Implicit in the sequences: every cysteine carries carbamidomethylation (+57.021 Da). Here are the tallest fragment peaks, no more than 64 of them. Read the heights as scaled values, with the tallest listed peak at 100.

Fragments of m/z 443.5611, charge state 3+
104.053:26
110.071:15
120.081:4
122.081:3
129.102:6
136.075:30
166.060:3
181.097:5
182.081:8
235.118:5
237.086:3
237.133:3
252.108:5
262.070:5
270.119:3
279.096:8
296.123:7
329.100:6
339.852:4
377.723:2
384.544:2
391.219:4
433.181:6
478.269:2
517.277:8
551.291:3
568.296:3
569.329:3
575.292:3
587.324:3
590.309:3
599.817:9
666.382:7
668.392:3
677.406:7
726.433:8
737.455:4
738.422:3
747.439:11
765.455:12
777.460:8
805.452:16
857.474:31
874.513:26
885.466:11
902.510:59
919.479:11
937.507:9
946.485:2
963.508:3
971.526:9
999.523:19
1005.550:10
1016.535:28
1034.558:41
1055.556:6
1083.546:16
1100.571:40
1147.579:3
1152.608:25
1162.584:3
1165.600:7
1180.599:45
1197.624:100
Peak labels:
182.081 y1
296.123 y2
433.181 y3
963.508 y7
1100.571 y8
1197.624 y9
517.277 b8^2+
1147.579 b9
279.096 y2-17
946.485 y7-17
1083.546 y8-17
1180.599 y9-17
235.118 int. PH
237.133 int. VH
252.108 int. HN
391.219 int. PHR
569.329 int. HRFK
666.382 int. PHRFK
104.053 immonium M
110.071 immonium H
120.081 immonium F
136.075 immonium Y
Match: MPHRFKVHNY, 80%; alternatively PHRFKVHNYM, 20%
Another sequence also explains some of the peaks.

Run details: Recorded for this sample: organism: Homo sapiens infected with Mycobacterium bovis BCG; strain: THP-1; material: macrophage-like cells (PMA-differentiated); treatment: infection with BCG-GFP; extract: HLA class I-bound peptides (W6/32 immunoprecipitation); fraction: pooled odd HPLC fractions. Digestion protocol: none (no protease). MS/MS acquired on Orbitrap Fusion Lumos.